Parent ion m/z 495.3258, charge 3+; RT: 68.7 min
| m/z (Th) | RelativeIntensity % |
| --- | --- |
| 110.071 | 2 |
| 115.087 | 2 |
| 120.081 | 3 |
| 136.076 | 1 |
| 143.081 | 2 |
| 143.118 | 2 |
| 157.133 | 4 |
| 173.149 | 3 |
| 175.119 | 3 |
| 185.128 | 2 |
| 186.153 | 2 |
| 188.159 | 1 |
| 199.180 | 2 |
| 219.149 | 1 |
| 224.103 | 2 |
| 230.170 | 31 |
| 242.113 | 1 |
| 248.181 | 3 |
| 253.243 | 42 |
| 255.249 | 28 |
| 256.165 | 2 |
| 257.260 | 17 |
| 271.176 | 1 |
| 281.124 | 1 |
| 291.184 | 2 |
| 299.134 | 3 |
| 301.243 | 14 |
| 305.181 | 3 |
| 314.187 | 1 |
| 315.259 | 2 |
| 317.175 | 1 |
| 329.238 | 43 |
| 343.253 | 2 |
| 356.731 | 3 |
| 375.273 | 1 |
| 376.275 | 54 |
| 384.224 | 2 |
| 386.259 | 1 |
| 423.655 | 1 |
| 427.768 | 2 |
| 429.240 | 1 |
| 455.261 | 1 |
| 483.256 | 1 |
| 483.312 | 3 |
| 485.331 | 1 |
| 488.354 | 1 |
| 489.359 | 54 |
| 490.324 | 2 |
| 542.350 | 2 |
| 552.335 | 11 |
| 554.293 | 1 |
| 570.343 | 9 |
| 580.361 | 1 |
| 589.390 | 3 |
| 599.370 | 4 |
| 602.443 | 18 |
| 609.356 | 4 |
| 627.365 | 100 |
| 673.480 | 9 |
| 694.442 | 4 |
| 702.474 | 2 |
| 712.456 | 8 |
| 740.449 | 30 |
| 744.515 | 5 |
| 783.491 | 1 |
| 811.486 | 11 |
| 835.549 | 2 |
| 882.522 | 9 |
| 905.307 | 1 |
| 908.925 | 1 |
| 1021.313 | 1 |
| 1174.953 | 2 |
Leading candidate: [TMT6plex]-VPGSGIAALLK[TMT6plex]
P(correct): 0.99
Next best: none
Modifications: a TMT 6/10/11-plex tag on the N-terminus and a TMT 6/10/11-plex tag on K11
Cleavages seen: 9 of 10
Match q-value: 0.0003
Residues whose order the peaks leave open: P2-G3
Annotated peaks: y1 +K[TMT6plex] 376.275, y2 +L 489.359, y3 +L 602.443, y4 +A 673.480, y5 +A 744.515, b1 +[TMT6plex]-V 329.238, b3 +PG 483.312, b4 +S 570.343, b5 +G 627.365, b6 +I 740.449, b7 +A 811.486, b8 +A 882.522, b4-H2O 552.335, b5-H2O 609.356, a1 301.243, a4 542.350, a5 599.370, a6 712.456, a7 783.491, internal AA-CO 115.087, internal AA 143.081, internal IA-CO 157.133, internal IA 185.128, internal PGS-H2O 224.103, internal PGS 242.113, internal IAA 256.165, internal PGSG 299.134, internal PGSGIA 483.256, intact tag 230.170

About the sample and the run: Material from Lathyrus oleraceus subsp. oleraceus was analysed. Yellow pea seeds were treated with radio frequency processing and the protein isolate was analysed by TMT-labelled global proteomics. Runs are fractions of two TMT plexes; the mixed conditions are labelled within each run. Sample conditions: material: seed protein isolate. The protein sample was treated with trypsin for digestion. The mass spectrometer was Q Exactive.